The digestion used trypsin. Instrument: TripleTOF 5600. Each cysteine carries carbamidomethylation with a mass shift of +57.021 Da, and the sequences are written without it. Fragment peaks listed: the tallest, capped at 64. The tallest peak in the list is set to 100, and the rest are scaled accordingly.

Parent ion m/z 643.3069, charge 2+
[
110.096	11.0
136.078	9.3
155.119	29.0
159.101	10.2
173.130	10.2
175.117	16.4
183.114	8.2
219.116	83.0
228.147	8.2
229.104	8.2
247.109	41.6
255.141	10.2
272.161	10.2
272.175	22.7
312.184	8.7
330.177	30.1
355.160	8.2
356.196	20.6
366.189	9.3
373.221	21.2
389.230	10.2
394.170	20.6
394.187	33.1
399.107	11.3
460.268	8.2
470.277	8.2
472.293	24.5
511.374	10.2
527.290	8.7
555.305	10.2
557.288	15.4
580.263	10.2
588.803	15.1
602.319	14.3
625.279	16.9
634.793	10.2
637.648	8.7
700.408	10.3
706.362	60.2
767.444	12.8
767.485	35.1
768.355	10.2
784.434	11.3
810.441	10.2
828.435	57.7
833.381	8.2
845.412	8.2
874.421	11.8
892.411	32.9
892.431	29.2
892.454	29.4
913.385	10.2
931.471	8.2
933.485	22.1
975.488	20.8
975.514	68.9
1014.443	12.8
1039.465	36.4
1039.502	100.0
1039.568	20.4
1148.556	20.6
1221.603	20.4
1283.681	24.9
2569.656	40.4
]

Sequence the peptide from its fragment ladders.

A precursor at m/z 643.3069 with charge 2+ means a neutral mass of 1284.599 Da.

y-ion series, C-terminus onward, starting at 19.018 (water plus a proton):
y1 175.117: +156.099 = R
y2 272.175: +97.058 = P
y3 373.221: +101.046 = T
y4 472.293: +99.072 = V
y6 706.362: +234.069 = possibly M(+15.99) + S
y7 892.431: +186.069 = W
y8 1039.502: +147.071 = F
Interval from the last y ion to the full peptide (MH+): 246.10 = possibly M(+15.99) + V

b series, read from the N-terminus, beginning at a proton (1.007):
b2 247.109: +246.102 = possibly M(+15.99) + V
b3 394.187: +147.078 = F
b4 580.263: +186.076 = W
b(n) 913.385: +333.122 = possibly M(+15.99) + W
b(n) 1014.443: +101.058 = T
The last b ion falls 253.15 short of MH+ minus water, which corresponds to possibly P + R

The steps fix <246.102>FW<234.069>VTPR, where a mass stands for residues that they leave open.

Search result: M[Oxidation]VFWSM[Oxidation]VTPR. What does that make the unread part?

246.102: M[Oxidation]V, 246.104 by calculation
234.069: SM[Oxidation], 234.067 by calculation
The whole peptide comes to 1284.600 Da, against 1284.599 measured.

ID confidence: confident
Assignments:
175.117,y1 +R
272.175,y2 +P
373.221,y3 +T
472.293,y4 +V
706.362,y6 +SM[Oxidation]
892.431,y7 +W
1039.502,y8 +F
247.109,b2 +M[Oxidation]V
394.187,b3 +F
580.263,b4 +W
913.385,b7 +SM[Oxidation]V
1014.443,b8 +T
255.141,y2-NH3
356.196,y3-NH3
828.435,y7-CH4SO
874.421,y7-H2O
975.514,y8-CH4SO
183.114,b2-CH4SO
229.104,b2-H2O
219.116,a2
366.189,a3
634.793,p-NH3²⁺